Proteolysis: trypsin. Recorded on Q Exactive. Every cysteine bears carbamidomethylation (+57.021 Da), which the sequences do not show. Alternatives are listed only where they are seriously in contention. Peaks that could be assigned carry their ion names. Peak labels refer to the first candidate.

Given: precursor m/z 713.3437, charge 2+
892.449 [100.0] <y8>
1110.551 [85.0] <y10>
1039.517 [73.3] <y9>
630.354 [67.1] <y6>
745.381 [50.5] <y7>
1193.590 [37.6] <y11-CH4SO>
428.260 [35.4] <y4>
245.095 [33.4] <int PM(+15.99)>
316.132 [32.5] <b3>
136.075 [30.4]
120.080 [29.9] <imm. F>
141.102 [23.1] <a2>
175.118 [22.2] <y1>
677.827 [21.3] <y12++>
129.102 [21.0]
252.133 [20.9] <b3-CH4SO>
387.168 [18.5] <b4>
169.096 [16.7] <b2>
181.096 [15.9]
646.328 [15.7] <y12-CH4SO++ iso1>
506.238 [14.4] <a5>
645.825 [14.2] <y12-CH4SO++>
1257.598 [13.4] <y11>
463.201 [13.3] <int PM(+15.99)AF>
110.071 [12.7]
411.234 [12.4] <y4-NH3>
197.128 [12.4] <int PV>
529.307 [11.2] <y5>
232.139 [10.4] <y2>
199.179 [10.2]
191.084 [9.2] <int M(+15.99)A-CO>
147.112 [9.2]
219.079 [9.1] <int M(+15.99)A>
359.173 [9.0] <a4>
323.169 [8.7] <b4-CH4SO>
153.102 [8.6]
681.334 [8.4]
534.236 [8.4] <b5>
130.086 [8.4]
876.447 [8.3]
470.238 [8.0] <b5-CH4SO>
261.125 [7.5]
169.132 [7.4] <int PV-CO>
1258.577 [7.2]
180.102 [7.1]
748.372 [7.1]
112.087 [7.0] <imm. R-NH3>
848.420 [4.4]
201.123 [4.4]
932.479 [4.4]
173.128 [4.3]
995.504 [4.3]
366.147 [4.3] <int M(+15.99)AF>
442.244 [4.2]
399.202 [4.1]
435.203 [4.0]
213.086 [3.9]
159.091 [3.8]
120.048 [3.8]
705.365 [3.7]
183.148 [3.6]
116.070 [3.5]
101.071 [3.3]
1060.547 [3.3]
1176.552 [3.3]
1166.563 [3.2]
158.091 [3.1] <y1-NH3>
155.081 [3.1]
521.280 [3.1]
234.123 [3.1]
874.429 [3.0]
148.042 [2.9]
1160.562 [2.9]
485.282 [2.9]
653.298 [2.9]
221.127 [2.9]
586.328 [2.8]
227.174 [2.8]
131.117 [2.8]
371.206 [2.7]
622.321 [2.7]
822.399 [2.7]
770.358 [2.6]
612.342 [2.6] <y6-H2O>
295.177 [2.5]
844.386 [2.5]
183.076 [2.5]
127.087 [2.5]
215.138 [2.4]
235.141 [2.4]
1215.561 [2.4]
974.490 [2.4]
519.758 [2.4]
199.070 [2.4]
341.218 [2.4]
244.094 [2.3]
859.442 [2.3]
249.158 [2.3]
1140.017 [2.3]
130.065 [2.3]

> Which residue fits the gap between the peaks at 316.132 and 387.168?
The separation is 71.036, consistent with alanine (A) at residue mass 71.037.

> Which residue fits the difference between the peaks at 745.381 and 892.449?
Gap: 147.068 | Match: phenylalanine (F) | Residue mass: 147.068

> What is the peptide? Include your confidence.
APM(+15.99)AFFDTTPVGR
Match confidence: 0.99

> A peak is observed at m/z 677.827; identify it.
The peak at m/z 677.827 is y12++: the last 12 residues (PMAFFDTTPVGR), charge 2+.

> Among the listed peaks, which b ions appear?
b2, b3, b4 and b5.

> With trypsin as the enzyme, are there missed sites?
Count: 0.